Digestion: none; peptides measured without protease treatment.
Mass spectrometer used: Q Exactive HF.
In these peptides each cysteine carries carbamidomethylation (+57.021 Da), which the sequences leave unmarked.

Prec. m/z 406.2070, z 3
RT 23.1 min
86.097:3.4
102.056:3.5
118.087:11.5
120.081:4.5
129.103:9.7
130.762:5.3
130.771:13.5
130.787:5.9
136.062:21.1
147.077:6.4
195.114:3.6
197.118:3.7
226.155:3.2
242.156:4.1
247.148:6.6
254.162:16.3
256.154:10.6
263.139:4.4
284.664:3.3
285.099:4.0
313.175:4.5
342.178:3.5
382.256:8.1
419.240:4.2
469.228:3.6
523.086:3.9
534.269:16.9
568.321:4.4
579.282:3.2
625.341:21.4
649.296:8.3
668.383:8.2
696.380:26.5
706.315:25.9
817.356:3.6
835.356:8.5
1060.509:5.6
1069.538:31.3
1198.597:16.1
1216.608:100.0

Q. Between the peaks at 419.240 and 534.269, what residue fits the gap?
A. Measured gap 115.029 versus residue mass 115.027: a match to aspartate (D).

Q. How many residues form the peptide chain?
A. The peptide is 10 residues long.

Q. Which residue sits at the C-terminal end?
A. Phenylalanine [F].

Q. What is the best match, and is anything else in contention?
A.
* RPKEGDDRPF | near certain, 99%

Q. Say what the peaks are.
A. 263.139 -> y2, 419.240 -> y3, 534.269 -> y4, 649.296 -> y5, 706.315 -> y6, 835.356 -> y7, 1060.509 -> y9, 254.162 -> b2, 382.256 -> b3, 256.154 -> b4++, 568.321 -> b5, 284.664 -> b5++, 342.178 -> b6++, 817.356 -> y7-H2O, 247.148 -> b4-H2O++, 469.228 -> b8-NH3++, 1216.608 -> precursor, 102.056 -> imm(E), 120.081 -> imm(F)

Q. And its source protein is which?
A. DNA (cytosine-5)-methyltransferase 3A (DNMT3A, Q9Y6K1), residues 742 to 751; the same sequence is also encoded elsewhere (other genes: 1).

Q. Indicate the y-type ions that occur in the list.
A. y2, y3, y4, y5, y6, y7 and y9.

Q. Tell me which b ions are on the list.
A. b2, b3, b4, b5 and b6.

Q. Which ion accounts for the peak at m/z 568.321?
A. That peak, m/z 568.321, is b5: the first 5 residues (RPKEG), charge 1+.